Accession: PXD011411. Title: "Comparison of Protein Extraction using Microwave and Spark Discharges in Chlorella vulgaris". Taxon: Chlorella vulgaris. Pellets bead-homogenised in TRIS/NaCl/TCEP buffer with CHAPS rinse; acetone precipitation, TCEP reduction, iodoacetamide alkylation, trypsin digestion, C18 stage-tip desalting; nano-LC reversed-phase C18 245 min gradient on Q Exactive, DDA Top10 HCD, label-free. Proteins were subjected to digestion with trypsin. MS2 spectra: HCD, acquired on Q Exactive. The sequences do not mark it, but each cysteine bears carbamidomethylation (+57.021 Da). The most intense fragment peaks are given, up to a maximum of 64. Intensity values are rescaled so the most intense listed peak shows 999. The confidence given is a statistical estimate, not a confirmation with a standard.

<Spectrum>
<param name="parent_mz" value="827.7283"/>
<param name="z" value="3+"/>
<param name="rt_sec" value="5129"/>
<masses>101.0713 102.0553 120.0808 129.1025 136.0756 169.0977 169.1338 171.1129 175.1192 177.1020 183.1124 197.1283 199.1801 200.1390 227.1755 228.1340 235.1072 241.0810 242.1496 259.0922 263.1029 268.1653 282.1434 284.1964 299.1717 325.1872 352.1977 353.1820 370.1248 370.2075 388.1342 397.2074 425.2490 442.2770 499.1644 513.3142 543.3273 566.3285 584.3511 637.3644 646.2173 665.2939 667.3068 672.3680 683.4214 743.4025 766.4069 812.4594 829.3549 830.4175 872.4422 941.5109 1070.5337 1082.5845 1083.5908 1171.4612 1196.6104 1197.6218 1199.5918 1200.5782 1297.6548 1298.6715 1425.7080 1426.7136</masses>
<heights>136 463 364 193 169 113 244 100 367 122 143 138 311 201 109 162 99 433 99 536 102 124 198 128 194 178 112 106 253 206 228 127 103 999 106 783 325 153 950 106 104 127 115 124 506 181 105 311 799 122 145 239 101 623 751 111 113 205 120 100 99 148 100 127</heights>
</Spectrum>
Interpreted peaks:
m/z 175.1192: y1 +R
m/z 442.2770: y4 +PVA
m/z 513.3142: y5 +A
m/z 584.3511: y6 +A
m/z 683.4214: y7 +V
m/z 812.4594: y8 +E
m/z 941.5109: y9 +E
m/z 1070.5337: y10 +E
m/z 1199.5918: y11 +E
m/z 228.1340: b2 +QV
m/z 299.1717: b3 +A
m/z 370.2075: b4 +A
m/z 566.3285: b6 +PV
m/z 637.3644: b7 +A
m/z 766.4069: b8 +E
m/z 425.2490: y4-NH3
m/z 282.1434: b3-NH3
m/z 352.1977: b4-H2O
m/z 353.1820: b4-NH3
m/z 101.0713: a1
m/z 200.1390: a2
m/z 242.1496: int VAA
m/z 268.1653: int APV
m/z 370.1248: int EEE-H2O
m/z 388.1342: int EEE
m/z 397.2074: int PVAE
m/z 102.0553: imm. E
Assignment: QVAAPVAEEEEEEEEEVAAPVAR
Conf.: very strong
PTMs: none
Chemical formula: C104H165N27O43
Calculated mass: 2480.1555 Da
Precursor error: +3.1 ppm
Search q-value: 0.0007
Source protein: NAD(P)-binding domain-containing protein (D9Q98_000565, A0A9D4TYC5)
Residues: 340-362
Species: Chlorella vulgaris
Measured neutral mass: 2480.163 Da